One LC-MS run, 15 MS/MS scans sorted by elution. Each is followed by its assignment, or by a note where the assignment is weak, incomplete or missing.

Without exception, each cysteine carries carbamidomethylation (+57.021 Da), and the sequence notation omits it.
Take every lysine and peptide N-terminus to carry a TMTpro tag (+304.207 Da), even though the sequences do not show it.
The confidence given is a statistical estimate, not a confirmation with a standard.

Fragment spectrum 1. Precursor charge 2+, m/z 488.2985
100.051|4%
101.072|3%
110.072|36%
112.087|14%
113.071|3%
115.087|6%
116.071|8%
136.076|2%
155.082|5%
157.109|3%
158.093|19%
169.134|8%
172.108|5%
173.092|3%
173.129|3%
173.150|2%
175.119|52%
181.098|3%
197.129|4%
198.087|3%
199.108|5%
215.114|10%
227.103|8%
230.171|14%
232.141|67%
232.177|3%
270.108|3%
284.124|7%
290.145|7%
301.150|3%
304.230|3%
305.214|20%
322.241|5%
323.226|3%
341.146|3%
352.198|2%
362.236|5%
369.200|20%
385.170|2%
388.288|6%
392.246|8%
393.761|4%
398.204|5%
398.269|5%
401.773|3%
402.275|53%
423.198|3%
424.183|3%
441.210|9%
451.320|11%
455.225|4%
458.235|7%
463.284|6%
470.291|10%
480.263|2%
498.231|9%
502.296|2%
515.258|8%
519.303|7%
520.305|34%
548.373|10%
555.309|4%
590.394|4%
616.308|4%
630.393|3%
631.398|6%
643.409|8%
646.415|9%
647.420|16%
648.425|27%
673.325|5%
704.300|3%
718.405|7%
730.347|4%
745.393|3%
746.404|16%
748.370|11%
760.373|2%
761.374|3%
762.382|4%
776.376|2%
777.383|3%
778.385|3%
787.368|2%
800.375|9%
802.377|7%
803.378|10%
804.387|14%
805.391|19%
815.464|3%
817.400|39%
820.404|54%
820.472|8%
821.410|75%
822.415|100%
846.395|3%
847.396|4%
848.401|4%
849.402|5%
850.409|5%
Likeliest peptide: no reliable match
Measured neutral mass: 974.582 Da

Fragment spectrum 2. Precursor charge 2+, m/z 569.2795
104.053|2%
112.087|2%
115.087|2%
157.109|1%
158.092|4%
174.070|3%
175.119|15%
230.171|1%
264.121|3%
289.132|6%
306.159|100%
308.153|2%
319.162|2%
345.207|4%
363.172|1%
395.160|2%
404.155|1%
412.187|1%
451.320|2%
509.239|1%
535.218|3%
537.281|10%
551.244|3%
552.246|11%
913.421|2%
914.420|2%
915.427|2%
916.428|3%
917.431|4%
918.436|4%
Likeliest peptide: SSYSSM[Oxidation]R (40%)
Measured neutral mass: 1136.544 Da
Assignments: 104.053 imm(M) | 112.087 imm(R-NH3) | 157.109 y1-H2O | 158.092 y1-NH3 | 175.119 y1 | 537.281 prec-CH4SO++

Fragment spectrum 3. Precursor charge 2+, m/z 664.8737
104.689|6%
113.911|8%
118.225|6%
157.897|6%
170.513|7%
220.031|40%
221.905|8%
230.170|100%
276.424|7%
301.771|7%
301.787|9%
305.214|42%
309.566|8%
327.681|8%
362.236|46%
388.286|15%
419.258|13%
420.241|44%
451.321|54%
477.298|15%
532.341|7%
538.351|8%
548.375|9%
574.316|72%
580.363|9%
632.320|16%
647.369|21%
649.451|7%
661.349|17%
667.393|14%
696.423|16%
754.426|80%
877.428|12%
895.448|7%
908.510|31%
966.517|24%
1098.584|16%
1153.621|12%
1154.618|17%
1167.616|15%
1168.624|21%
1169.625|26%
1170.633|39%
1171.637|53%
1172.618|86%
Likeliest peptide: not identified
Measured neutral mass: 1327.733 Da

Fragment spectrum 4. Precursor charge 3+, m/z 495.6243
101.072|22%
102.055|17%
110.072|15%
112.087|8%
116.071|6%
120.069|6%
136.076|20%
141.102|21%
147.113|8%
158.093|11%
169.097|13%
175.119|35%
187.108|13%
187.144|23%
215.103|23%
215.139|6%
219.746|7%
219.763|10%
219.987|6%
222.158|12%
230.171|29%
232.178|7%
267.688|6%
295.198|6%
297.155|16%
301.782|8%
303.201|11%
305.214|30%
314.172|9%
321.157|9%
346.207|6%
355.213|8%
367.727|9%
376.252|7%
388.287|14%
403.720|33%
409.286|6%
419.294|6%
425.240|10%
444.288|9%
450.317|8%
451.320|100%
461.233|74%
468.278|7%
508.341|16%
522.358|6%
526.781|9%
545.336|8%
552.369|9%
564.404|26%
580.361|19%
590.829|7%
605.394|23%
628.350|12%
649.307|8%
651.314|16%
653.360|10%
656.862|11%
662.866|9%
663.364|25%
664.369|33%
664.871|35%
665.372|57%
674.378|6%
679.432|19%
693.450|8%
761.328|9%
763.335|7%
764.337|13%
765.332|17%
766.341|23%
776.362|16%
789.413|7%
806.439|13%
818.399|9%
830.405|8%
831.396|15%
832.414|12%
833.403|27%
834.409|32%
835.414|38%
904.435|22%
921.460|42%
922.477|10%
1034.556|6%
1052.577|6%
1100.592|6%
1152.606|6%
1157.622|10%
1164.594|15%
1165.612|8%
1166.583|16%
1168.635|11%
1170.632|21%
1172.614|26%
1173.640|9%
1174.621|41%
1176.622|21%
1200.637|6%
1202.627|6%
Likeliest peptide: RTEDDIK (50%)
Measured neutral mass: 1483.851 Da
Assignments: 102.055 imm(E) | 112.087 imm(R-NH3) | 305.214 whole tag | 346.207 b3++ | 403.720 b4++ | 451.320 y1 | 461.233 b5++ | 545.336 b2-NH3 | 564.404 y2 | 674.378 b3-NH3 | 679.432 y3 | 789.413 b4-NH3 | 806.439 b4 | 904.435 b5-NH3 | 921.460 b5

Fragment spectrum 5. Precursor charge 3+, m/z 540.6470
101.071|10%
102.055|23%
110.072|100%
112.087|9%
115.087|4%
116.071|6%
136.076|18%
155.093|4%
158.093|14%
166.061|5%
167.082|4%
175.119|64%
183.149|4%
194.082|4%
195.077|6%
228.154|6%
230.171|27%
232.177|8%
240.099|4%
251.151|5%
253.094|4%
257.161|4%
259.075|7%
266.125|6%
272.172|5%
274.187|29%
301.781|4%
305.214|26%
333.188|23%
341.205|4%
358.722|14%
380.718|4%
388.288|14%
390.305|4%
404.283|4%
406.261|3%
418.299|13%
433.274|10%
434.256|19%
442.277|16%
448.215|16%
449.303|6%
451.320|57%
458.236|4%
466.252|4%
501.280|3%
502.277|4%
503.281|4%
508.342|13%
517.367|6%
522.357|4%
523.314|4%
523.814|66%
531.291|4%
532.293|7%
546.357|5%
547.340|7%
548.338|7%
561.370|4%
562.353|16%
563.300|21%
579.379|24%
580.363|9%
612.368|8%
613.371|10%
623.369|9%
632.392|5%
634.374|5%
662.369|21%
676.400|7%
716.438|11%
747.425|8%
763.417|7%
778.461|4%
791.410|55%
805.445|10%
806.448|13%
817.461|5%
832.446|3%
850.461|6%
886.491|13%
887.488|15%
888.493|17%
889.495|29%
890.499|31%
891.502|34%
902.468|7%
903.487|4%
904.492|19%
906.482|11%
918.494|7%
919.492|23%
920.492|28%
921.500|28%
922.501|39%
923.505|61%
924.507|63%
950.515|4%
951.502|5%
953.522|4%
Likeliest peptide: EEVEIHQK (95%)
Modifications: only the fixed ones
Error: +1.0 ppm
Cleavages seen: 7 of 7
Measured neutral mass: 1618.919 Da
Residues the ladder does not order: none
Assignments: 101.071 imm(Q) | 102.055 imm(E) | 110.072 imm(H) | 305.214 whole tag | 358.722 y3++ | 406.261 a1 | 434.256 b1 | 451.320 y1 | 561.370 y2-H2O | 562.353 y2-NH3 | 563.300 b2 | 579.379 y2 | 634.374 a3 | 662.369 b3 | 716.438 y3 | 763.417 a4 | 791.410 b4 | 886.491 b5-H2O | 887.488 b5-H2O 13C | 904.492 b5

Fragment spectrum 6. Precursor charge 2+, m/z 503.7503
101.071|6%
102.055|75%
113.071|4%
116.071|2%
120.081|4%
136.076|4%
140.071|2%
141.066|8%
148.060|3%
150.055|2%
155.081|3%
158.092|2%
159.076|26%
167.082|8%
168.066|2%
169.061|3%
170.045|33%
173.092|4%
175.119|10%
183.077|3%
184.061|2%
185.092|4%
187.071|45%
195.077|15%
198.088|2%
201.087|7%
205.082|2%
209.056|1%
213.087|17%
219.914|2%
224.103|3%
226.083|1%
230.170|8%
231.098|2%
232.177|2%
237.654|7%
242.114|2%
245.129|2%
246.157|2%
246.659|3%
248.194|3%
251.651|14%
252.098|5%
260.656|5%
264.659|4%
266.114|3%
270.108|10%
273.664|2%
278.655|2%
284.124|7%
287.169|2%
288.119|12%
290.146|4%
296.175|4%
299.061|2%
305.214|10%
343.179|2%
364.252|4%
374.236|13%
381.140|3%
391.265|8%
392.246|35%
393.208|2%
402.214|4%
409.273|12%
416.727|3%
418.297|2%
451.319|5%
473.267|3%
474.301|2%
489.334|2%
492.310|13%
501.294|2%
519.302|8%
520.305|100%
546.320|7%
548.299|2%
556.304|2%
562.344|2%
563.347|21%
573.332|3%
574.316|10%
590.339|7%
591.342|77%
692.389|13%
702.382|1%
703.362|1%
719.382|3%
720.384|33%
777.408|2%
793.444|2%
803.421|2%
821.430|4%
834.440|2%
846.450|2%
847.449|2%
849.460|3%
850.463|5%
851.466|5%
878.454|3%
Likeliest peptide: unknown
Measured neutral mass: 1005.486 Da

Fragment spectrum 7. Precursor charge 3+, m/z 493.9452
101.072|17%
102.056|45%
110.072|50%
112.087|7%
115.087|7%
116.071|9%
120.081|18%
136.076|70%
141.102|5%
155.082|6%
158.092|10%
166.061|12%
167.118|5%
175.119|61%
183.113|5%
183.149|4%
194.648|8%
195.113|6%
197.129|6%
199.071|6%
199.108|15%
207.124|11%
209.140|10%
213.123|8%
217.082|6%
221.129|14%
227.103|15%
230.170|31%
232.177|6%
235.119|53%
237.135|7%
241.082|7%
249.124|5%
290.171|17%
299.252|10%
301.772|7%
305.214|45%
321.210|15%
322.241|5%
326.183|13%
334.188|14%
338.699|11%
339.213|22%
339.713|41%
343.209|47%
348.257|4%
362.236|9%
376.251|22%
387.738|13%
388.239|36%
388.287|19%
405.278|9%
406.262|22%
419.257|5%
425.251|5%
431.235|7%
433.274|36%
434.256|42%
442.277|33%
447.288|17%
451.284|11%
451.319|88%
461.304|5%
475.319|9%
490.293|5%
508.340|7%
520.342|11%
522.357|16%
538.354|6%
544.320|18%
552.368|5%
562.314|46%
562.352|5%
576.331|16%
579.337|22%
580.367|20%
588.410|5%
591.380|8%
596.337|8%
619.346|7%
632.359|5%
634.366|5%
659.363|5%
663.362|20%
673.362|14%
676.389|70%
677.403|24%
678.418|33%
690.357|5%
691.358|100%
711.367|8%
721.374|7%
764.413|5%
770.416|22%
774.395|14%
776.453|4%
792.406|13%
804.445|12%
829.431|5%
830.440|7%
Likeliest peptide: EQEIPHVPAR (98%)
Modifications: only the fixed ones
Error: -1.9 ppm
Cleavages seen: 8 of 9
Measured neutral mass: 1478.814 Da
Residues the ladder does not order: P8-A9
Assignments: 101.072 imm(Q) | 102.056 imm(E) | 110.072 imm(H) | 112.087 imm(R-NH3) | 158.092 y1-NH3 | 175.119 y1 | 290.171 y5++ | 305.214 whole tag | 326.183 y3-NH3 | 334.188 internal-PHV | 338.699 y6++ | 343.209 y3 | 406.262 a1 | 425.251 y4-NH3 | 434.256 b1 | 442.277 y4 | 562.314 b2 | 579.337 y5 | 659.363 y6-NH3 | 663.362 a3 | 676.389 y6 | 691.358 b3 | 776.453 a4 | 804.445 b4

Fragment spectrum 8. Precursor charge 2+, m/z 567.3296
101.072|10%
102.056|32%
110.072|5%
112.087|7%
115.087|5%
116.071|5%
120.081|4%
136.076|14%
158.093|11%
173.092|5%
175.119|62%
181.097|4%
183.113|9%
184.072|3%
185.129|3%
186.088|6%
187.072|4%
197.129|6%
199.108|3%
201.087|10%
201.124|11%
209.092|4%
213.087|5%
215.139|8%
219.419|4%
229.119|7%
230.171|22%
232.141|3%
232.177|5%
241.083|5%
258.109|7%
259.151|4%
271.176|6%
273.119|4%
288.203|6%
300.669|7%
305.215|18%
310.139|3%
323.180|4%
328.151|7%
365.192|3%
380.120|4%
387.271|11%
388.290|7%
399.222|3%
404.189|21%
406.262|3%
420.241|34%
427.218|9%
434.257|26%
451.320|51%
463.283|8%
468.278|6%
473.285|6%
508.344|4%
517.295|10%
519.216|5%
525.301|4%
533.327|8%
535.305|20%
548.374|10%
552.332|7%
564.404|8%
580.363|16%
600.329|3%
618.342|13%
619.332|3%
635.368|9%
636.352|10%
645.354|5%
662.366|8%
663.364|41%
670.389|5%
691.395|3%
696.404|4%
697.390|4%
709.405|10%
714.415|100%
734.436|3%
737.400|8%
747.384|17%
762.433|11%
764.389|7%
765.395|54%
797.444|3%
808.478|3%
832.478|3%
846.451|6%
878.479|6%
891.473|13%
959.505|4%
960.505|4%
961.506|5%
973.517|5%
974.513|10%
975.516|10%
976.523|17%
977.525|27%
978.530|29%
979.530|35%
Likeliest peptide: DPTEVIR (90%)
Modifications: only the fixed ones
Error: +3.0 ppm
Cleavages seen: 6 of 6
Measured neutral mass: 1132.645 Da
Residues the ladder does not order: none
Assignments: 102.056 imm(E) | 112.087 imm(R-NH3) | 158.093 y1-NH3 | 175.119 y1 | 271.176 y2-NH3 | 288.203 y2 | 300.669 y5-NH3++ | 305.215 whole tag | 310.139 internal-PTE-H2O | 328.151 internal-PTE | 387.271 y3 | 420.241 b1 | 427.218 internal-PTEV | 517.295 b2 | 600.329 b3-H2O | 618.342 b3 | 696.404 y6-H2O | 697.390 y6-NH3 | 714.415 y6 | 747.384 b4 | 846.451 b5
Likely co-fragmented peptide: ETQVEVEEK, 3+, precursor 566.99. Ions: 451.320 y1 | 535.305 b2 | 580.363 y2 | 663.364 b3 | 709.405 y3 | 762.433 b4 | 808.478 y4 | 891.473 b5

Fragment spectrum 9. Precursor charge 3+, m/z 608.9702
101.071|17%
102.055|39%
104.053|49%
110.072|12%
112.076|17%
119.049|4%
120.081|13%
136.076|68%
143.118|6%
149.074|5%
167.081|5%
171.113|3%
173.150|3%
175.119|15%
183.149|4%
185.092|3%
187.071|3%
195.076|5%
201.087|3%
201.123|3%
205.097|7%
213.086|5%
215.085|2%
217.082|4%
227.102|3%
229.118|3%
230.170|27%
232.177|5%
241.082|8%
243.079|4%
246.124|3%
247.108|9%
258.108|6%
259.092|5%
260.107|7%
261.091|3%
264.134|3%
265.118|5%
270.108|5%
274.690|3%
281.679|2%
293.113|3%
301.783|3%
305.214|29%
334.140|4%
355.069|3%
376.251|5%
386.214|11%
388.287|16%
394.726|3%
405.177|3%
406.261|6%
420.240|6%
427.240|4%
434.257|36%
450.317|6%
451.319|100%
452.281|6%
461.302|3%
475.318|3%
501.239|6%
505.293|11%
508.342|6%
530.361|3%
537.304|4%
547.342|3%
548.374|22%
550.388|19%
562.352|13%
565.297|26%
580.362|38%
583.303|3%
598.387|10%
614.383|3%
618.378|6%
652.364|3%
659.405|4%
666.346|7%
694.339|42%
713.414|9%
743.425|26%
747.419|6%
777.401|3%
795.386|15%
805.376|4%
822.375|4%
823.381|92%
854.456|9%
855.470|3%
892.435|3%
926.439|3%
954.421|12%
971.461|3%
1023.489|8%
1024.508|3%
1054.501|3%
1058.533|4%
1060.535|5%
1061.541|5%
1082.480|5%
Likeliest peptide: EMEEMQYEK (99%)
Modifications: only the fixed ones
Error: -2.4 ppm
Cleavages seen: 8 of 8
Measured neutral mass: 1823.889 Da
Residues the ladder does not order: none
Assignments: 101.071 imm(Q) | 102.055 imm(E) | 104.053 imm(M) | 136.076 imm(Y) | 241.082 internal-EE-H2O | 243.079 internal-ME-H2O | 259.092 internal-EE | 260.107 internal-MQ | 261.091 internal-ME | 265.118 internal-YE-CO | 281.679 y2-H2O++ | 293.113 internal-YE | 305.214 whole tag | 406.261 a1 | 427.240 y4-H2O++ | 434.257 b1 | 451.319 y1 | 537.304 a2 | 562.352 y2-H2O | 565.297 b2 | 580.362 y2 | 666.346 a3 | 694.339 b3 | 743.425 y3 | 795.386 a4 | 805.376 b4-H2O | 823.381 b4 | 854.456 y4-NH3 | 954.421 b5 | 1082.480 b6

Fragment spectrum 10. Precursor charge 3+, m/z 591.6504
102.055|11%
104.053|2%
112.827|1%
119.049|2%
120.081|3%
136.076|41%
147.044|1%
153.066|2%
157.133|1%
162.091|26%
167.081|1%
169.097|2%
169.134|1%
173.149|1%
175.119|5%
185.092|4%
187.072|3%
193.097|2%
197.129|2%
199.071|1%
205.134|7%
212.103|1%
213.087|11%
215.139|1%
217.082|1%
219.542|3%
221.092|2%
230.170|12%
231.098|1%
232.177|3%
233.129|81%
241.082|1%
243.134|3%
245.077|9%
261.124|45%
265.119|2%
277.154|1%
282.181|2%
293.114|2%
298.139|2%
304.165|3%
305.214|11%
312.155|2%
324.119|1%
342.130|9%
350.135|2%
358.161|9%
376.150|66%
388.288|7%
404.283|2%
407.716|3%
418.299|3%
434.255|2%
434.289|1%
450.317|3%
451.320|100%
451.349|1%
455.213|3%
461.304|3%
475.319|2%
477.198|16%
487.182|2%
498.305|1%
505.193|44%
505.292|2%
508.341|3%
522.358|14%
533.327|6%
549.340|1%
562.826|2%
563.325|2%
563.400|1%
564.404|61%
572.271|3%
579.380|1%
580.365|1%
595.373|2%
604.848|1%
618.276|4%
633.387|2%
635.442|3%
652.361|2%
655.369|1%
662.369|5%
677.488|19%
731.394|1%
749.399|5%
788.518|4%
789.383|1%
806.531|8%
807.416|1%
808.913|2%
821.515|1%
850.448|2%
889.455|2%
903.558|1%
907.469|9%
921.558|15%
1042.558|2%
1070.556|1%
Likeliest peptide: no reliable match
Measured neutral mass: 1771.929 Da

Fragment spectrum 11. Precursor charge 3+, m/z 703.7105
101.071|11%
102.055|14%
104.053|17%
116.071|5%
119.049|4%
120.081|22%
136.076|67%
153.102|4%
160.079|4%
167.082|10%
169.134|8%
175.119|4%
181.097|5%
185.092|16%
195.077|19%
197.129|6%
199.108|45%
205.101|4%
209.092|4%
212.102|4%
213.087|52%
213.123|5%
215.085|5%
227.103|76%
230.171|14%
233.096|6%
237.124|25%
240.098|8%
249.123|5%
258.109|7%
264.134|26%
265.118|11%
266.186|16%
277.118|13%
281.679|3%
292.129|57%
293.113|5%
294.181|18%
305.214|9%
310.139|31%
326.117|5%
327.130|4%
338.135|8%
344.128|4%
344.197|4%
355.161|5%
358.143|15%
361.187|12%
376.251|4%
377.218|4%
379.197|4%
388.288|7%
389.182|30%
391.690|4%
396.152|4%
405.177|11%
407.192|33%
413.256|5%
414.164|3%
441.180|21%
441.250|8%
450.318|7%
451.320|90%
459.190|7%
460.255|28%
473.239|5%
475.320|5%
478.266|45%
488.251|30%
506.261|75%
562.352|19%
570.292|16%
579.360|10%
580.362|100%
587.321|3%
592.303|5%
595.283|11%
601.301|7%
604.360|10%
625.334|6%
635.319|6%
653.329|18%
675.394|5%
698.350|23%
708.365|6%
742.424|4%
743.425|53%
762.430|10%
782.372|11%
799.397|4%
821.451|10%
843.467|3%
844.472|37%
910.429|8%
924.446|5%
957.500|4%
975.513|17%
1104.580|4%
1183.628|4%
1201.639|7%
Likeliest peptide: AVEASPNDSIILGEYAR (55%)
Measured neutral mass: 2108.110 Da
Assignments: 102.055 imm(E) | 136.076 imm(Y) | 175.119 y1 | 305.214 whole tag | 376.251 b1 | 475.320 b2 | 595.283 y5 | 604.360 b3 | 675.394 b4 | 708.365 y6 | 762.430 b5 | 821.451 y7

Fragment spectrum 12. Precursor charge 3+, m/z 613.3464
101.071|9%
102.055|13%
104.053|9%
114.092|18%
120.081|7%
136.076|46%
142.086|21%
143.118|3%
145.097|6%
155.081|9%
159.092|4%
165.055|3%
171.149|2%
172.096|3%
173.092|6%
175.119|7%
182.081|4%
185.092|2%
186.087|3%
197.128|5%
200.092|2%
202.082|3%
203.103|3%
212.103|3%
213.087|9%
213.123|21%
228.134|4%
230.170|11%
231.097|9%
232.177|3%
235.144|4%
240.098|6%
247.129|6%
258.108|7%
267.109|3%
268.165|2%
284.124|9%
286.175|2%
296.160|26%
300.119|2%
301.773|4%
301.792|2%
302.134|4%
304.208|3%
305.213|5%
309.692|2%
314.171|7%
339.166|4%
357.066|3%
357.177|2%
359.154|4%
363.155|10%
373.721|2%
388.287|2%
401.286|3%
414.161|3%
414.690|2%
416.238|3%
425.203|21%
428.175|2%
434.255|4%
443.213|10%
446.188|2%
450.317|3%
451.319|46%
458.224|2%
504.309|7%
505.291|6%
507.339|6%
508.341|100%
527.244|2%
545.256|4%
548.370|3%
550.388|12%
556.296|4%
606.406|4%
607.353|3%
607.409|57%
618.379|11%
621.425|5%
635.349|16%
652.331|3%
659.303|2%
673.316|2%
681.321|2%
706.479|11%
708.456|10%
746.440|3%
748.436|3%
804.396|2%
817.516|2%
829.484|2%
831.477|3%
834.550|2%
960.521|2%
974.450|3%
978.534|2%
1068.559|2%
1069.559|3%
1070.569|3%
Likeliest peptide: no reliable match
Measured neutral mass: 1837.017 Da

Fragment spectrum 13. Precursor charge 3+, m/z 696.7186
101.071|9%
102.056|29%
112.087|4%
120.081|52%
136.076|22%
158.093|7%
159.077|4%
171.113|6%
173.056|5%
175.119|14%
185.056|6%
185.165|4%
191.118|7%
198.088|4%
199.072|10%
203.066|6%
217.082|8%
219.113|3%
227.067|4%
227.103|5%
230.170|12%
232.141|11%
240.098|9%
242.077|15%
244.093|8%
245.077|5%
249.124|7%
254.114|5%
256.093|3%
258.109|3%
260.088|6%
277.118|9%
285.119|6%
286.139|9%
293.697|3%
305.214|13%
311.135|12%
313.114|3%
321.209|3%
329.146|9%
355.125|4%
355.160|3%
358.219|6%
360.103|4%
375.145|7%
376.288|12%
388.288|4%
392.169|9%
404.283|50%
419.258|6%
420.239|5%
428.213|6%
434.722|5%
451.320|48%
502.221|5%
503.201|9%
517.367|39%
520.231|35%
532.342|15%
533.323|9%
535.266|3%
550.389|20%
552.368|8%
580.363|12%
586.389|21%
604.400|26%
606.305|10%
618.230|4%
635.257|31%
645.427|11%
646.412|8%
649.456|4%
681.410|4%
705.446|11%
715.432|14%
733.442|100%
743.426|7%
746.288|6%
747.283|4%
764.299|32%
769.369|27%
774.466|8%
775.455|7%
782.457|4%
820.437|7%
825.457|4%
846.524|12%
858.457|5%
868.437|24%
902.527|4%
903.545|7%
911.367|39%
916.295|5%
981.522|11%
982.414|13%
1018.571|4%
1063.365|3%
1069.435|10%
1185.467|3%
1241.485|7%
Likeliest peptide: DDAYVLVDDEVVK (90%)
Modifications: only the fixed ones
Error: +2.7 ppm
Cleavages seen: 9 of 12
Measured neutral mass: 2087.134 Da
Residues the ladder does not order: V7-E10
Assignments: 102.056 imm(E) | 136.076 imm(Y) | 305.214 whole tag | 420.239 b1 | 451.320 y1 | 535.266 b2 | 550.389 y2 | 606.305 b3 | 649.456 y3 | 769.369 b4 | 868.437 b5 | 981.522 b6
Likely co-fragmented peptide: VISELGDSAFEDQCGR, 3+, precursor 696.34. Ions: 175.119 y1 | 232.141 y2 | 392.169 y3 | 517.367 b2 | 520.231 y4 | 604.400 b3 | 635.257 y5 | 733.442 b4 | 764.299 y6 | 846.524 b5 | 903.545 b6 | 911.367 y7 | 1018.571 b7 | 1069.435 y9 | 1241.485 y11

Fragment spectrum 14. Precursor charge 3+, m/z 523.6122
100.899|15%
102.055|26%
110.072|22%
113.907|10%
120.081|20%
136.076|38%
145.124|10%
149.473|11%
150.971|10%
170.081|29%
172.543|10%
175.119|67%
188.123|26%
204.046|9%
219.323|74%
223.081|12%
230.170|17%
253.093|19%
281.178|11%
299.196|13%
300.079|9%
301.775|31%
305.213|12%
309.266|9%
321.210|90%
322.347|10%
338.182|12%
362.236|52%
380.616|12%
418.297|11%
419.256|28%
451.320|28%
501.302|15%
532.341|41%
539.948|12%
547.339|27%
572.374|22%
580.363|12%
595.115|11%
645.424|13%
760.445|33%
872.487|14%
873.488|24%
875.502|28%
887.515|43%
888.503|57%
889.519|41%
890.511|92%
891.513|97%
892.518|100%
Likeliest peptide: unassigned
Measured neutral mass: 1567.815 Da

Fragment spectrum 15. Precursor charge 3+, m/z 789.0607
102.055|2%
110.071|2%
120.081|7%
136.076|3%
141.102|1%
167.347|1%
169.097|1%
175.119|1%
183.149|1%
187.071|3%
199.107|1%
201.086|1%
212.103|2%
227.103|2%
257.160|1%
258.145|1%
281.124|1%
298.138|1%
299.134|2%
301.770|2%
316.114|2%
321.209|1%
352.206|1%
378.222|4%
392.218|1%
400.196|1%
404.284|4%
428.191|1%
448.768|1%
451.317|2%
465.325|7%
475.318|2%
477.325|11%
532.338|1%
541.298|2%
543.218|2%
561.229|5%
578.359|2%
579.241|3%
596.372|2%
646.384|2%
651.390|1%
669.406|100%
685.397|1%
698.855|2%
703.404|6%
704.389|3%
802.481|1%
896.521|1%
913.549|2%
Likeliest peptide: no peptide assigned
Measured neutral mass: 2364.160 Da

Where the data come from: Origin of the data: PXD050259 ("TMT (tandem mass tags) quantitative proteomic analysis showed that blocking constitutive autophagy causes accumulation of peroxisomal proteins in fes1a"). Sample species: Arabidopsis thaliana. The protease used was trypsin. Spectra were recorded on Q Exactive HF using HCD fragmentation.